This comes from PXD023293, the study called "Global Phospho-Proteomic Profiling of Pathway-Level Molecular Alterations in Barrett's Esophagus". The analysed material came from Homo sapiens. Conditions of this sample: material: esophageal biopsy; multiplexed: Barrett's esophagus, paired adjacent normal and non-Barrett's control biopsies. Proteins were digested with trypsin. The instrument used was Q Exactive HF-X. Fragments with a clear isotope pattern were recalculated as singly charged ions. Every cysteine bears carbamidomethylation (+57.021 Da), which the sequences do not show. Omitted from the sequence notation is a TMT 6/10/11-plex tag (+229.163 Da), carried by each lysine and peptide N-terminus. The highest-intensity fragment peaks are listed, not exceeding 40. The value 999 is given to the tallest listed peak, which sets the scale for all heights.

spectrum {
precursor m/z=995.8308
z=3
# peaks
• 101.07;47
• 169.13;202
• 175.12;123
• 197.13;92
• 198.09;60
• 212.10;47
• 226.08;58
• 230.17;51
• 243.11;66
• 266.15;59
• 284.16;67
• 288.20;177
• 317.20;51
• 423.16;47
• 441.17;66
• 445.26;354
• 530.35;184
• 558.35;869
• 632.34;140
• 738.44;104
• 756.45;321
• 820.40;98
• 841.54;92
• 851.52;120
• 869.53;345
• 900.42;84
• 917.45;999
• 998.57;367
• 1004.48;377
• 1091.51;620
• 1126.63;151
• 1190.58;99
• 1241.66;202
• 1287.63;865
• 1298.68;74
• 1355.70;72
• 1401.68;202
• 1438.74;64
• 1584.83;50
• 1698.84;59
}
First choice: SQLPTLEQDGGTQNPVSSPGMSQELR
How sure: high
Modified residues: only the fixed ones
Formula: C121[13C]4H206N35[15N]O46S
Calculated mass: 2984.4712 Da
Explained intensity: 97%
Bonds covered: 20 of 25
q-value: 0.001
Organism: Homo sapiens
Observed mass: 2984.471 Da
Fragment assignments: 917.45 is y8; 558.35 is b3; 1287.63 is y12; 1091.51 is y10; 1004.48 is y9; 998.57 is b7; 445.26 is b2; 869.53 is b6; 756.45 is b5; 1241.66 is b9; 169.13 is internal-PV-28; 1401.68 is y13; 530.35 is a3; 288.20 is y2; 1126.63 is b8; 632.34 is y5; 175.12 is y1; 851.52 is b6-18; 738.44 is b5-18; 1190.58 is y11; 820.40 is y7; 841.54 is a6; 197.13 is internal-PV; 900.42 is y8-17; 1298.68 is b10; 1355.70 is b11; 284.16 is internal-PVS; 243.11 is internal-QN; 1438.74 is b12-18; 1698.84 is b14; 266.15 is internal-PVS-18; 230.17 is intact tag; 317.20 is b1; 101.07 is Q immonium; 212.10 is internal-NP